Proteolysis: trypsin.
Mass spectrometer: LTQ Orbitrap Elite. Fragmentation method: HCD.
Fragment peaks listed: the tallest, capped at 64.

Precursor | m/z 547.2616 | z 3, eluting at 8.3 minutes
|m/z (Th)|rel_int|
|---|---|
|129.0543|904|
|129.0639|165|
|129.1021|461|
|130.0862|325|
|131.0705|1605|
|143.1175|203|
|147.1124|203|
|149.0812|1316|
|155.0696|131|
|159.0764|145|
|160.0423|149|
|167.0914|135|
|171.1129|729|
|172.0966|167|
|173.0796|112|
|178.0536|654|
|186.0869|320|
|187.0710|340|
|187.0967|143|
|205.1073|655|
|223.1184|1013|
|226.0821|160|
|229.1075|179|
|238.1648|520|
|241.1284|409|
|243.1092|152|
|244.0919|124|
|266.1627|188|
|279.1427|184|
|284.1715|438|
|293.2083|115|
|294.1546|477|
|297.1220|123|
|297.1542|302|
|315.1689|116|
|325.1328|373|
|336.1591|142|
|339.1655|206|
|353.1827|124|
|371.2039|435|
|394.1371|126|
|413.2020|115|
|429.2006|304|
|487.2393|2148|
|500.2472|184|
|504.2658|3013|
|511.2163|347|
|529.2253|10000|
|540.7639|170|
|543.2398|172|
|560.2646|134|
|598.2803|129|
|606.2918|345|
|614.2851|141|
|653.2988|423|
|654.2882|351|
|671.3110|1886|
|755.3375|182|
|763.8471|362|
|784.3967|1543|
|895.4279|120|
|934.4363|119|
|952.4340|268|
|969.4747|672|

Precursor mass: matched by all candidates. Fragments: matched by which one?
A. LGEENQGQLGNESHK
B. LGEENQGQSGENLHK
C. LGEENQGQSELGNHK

LGEENQGQLGNESHK, candidate A. Matched b and y ions by option: 13 for A, 10 for B and 10 for C.

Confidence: 0.99
Annotated peaks:
y7 784.3967
b2 171.1129
b9 969.4747
y1-18 129.1021
y2 284.1715
y3 371.2039
y14^2 763.8471
y6-17 654.2882
y11^2 606.2918
y1-17 130.0862
b4 429.2006
b9-17 952.4340
a2 143.1175
y1 147.1124
y2-18 266.1627
y4 500.2472
y14-17^2 755.3375
b5 543.2398
y10-17^2 540.7639
y6^2 336.1591
y5 614.2851
y8-17 895.4279